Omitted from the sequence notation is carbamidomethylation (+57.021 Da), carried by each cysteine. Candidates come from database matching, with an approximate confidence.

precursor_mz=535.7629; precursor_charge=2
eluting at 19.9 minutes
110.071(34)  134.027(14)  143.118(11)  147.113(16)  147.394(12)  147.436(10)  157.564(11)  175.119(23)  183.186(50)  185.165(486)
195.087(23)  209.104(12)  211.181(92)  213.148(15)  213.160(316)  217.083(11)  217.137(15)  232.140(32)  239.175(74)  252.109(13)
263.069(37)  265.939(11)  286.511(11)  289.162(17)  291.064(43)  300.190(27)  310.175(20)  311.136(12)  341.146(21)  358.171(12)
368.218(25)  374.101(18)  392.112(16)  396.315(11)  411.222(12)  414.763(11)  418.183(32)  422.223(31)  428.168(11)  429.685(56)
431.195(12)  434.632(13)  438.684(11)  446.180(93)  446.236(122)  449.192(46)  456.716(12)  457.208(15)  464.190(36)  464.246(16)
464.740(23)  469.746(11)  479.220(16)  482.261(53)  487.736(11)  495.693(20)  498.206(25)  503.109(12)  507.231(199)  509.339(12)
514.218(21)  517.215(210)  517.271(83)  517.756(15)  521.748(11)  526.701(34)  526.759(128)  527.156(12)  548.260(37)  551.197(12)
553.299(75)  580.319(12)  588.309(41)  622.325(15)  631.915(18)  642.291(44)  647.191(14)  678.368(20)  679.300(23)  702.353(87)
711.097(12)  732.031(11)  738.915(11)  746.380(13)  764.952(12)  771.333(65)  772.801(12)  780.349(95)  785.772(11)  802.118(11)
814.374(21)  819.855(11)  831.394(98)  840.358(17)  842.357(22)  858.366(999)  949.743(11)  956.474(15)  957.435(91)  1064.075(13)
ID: LVSECATYK
Estimated confidence: confident, 99%
Mods: only the fixed ones
Precursor error: -0.1 ppm
Explained intensity: 48%
Cleavages seen: 8 of 8
Order not shown by the fragments: none
Peak labels: 858.366 (y7) | 185.165 (a2) | 213.160 (b2) | 526.759 (parent-H2O^2) | 957.435 (y8) | 771.333 (y6) | 429.685 (y7^2) | 482.261 (y4) | 642.291 (y5) | 300.190 (b3) | 310.175 (y2) | 840.358 (y7-H2O) | 479.220 (y8^2) | 464.246 (y4-H2O) | 147.113 (y1) | 411.222 (y3) | 217.083 (int SE)

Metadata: Resource study generating reference LC-MS/MS spectra for synthetic tryptic peptides covering nearly all canonical human gene products. Peptide pools are measured with different fragmentation schemes; there are no biological conditions. Sample details: run type: standard. Peptides were fragmented with HCD. The peptides are synthetic standards.